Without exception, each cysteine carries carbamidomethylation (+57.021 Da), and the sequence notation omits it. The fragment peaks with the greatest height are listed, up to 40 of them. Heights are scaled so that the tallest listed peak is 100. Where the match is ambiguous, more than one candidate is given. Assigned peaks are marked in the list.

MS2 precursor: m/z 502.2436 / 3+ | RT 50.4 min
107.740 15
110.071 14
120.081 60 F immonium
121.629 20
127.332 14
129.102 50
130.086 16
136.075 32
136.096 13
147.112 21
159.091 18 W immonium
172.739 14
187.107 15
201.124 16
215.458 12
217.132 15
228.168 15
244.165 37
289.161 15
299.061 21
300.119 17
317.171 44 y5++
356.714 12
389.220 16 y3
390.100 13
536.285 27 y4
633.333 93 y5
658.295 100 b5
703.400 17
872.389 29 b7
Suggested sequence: WREADVDPFVRD
Assignment confidence: 90%
Monoisotopic mass: 1503.7106 Da
Precursor mass error: -1.1 ppm
Explained intensity: 48%
Backbone bonds with an ion: 4 of 11
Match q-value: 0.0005
Source protein: DJ-1/PfpI domain-containing protein (ASPBRDRAFT_81985, A0A1L9UMH2)
Species: Aspergillus brasiliensis
Measured neutral mass: 1503.709 Da

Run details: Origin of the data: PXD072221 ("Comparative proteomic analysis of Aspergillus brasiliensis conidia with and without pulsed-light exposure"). Sample: Aspergillus brasiliensis CBS 101740. Recorded for this sample: strain: CBS 101740; material: conidia; treatment: pulsed light; dose: 1.24 J/cm2. The digesting enzyme was trypsin. Instrument | Q Exactive HF.